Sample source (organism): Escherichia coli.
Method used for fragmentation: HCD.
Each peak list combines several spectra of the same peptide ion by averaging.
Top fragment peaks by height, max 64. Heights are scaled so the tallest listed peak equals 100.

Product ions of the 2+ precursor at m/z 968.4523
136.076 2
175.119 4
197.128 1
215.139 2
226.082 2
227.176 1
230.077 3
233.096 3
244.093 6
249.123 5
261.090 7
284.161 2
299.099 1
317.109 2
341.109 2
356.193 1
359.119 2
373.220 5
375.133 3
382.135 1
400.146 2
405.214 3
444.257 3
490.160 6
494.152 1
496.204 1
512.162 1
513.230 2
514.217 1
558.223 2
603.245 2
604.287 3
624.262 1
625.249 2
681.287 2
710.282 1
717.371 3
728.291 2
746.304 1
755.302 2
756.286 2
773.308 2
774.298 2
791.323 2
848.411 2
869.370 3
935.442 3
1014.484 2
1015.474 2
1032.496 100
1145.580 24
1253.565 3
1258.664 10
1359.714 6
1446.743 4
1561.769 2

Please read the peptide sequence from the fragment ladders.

Precursor m/z = 968.4523, charge = 2+, neutral mass = 1934.890 Da.

y series from the C-terminal end, starting value H2O + H+ (19.018):
y1 175.119: +156.101 = R
y3 373.220: +198.101 = a gap (could be P + T, in either order)
y4 444.257: +71.037 = A
y? 604.287: +160.030 = a gap (could be C + G, in either order)
y? 717.371: +113.084 = L/I
y? 848.411: +131.040 = M
y? 935.442: +87.031 = S
y? 1032.496: +97.054 = P
y? 1145.580: +113.084 = L/I
y? 1258.664: +113.084 = L/I
y? 1359.714: +101.050 = T
y? 1446.743: +87.029 = S
y? 1561.769: +115.026 = D
Whole peptide (MH+) minus the last y ion: 374.13 = unidentified residues

In the b series, reading runs from the N-terminus and begins at a proton (1.007):
b2 261.090: +260.083 = a gap (could be E + M, in either order)
b3 375.133: +114.043 = N
b4 490.160: +115.027 = D
b? 791.323: +301.163 = unidentified residues

Reading, N- to C-terminus: (260.083 Da)NDSTLLPSML(160.030 Da)A(198.101 Da)R (unresolved stretches are given as masses). Any L could be I.

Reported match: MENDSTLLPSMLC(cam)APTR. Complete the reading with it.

ME weighs 260.083, for the gap of 260.083.
C(cam) weighs 160.031, for the gap of 160.030.
PT weighs 198.100, for the gap of 198.101.
Its calculated mass is 1934.890 Da, and the precursor gives 1934.890.

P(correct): 99%
Labelled peaks:
- y1, 175.119
- y3, 373.220
- y4, 444.257
- y5, 604.287
- y6, 717.371
- y7, 848.411
- y8, 935.442
- y9, 1032.496
- y10, 1145.580
- y11, 1258.664
- y12, 1359.714
- y13, 1446.743
- y14, 1561.769
- b2, 261.090
- b3, 375.133
- b4, 490.160
- b7, 791.323
- y3-17, 356.193
- y9-18, 1014.484
- y9-17, 1015.474
- b7-18, 773.308
- b7-17, 774.298
- a2, 233.096
- int. TL-18, 197.128
- int. TL, 215.139
- int. EN-18, 226.082
- int. LL, 227.176
- int. ND, 230.077
- int. EN, 244.093
- int. NDS-18, 299.099
- int. NDS, 317.109
- int. END-18, 341.109
- int. END, 359.119